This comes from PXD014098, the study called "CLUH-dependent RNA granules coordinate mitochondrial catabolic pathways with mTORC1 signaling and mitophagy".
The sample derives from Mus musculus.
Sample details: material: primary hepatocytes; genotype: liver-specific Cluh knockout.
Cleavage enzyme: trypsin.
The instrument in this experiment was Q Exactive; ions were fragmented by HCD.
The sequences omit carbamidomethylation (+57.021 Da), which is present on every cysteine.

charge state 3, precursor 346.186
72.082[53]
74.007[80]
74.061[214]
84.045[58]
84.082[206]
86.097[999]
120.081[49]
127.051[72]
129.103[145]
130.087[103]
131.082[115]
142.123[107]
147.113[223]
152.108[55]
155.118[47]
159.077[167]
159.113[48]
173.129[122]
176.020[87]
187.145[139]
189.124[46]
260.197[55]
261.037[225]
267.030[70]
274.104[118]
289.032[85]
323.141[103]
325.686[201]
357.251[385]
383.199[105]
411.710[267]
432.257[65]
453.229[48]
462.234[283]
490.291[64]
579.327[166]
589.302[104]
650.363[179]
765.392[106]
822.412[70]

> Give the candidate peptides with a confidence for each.
LTGDAFREK (confident)

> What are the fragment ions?
74.061 = y1++; 84.045 = imm E-H2O; 84.082 = imm K-NH3; 86.097 = imm L/I; 120.081 = imm F; 129.103 = y1-H2O; 130.087 = y1-NH3; 131.082 = int TG-CO; 147.113 = y1; 159.077 = int TG; 187.145 = a2; 274.104 = int TGD; 325.686 = y5++; 383.199 = y6++; 411.710 = y7++; 432.257 = y3; 453.229 = y8-H2O++; 462.234 = y8++; 579.327 = y4; 650.363 = y5; 765.392 = y6; 822.412 = y7

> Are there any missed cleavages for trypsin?
1 (after R7).

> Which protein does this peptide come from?
Thioredoxin domain-containing protein 12 (Txndc12, Q9CQU0), residues 156 to 164.

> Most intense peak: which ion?
mz=86.097; ion=imm L/I; description=the immonium ion of leucine or isoleucine

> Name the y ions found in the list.
y1, y3, y4, y5, y6, y7 and y8.